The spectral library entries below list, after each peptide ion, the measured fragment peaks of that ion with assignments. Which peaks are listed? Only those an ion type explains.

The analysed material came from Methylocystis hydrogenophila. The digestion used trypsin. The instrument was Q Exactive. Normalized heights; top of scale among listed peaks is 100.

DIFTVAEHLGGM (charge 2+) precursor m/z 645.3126
104.053|7 <immonium M>
110.072|12 <immonium H>
120.081|66 <immonium F>
150.059|7 <y1>
201.124|100 <a2>
207.080|5 <y2>
221.129|12 <internal-FT-CO>
229.119|39 <b2>
231.113|9 <internal-FT-H2O>
249.123|14 <internal-FT>
251.149|7 <internal-HL>
338.147|12 <internal-AEH>
376.188|7 <b3>
437.216|5 <internal-VAEH>
451.230|9 <internal-AEHL>
459.223|11 <b4-H2O>
477.231|5 <b4>
514.243|14 <y5>
643.284|8 <y6>
714.324|25 <y7>
813.393|21 <y8>
896.432|4 <y9-H2O>
914.437|18 <y9>
1061.507|17 <y10>
Chance of being right: 99%

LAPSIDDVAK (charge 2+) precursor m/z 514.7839
72.082|4 <immonium V>
84.081|3 <immonium K-NH3>
86.097|39 <immonium L/I>
129.102|6 <y1-H2O>
130.087|3 <y1-NH3>
147.113|9 <y1>
157.097|9 <internal-PS-CO>
157.134|27 <a2>
167.082|2 <internal-PS-H2O>
185.092|12 <internal-PS>
185.128|16 <b2>
218.150|6 <y2>
280.166|2 <internal-PSI-H2O>
298.177|2 <internal-PSI>
317.218|7 <y3>
401.166|2 <internal-DDVA>
413.204|4 <internal-PSID>
413.718|2 <y8-H2O^2>
422.724|100 <y8^2>
432.245|5 <y4>
458.241|1 <y9^2>
528.230|7 <internal-PSIDD>
547.273|7 <y5>
627.298|3 <internal-PSIDDV>
660.355|15 <y6>
729.375|2 <y7-H2O>
747.388|36 <y7>
844.441|24 <y8>
915.481|2 <y9>
Chance of being right: 99%

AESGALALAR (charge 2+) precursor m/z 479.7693
84.045|11 <immonium E-H2O>
86.097|71 <immonium L/I>
102.055|33 <immonium E>
173.092|97 <a2>
175.119|22 <y1>
201.087|71 <b2>
216.099|13 <internal-SGA>
246.156|8 <y2>
327.129|8 <b4-H2O>
359.240|12 <y3>
430.278|33 <y4>
543.362|34 <y5>
614.398|12 <y6>
671.420|27 <y7>
758.452|100 <y8>
Chance of being right: 99%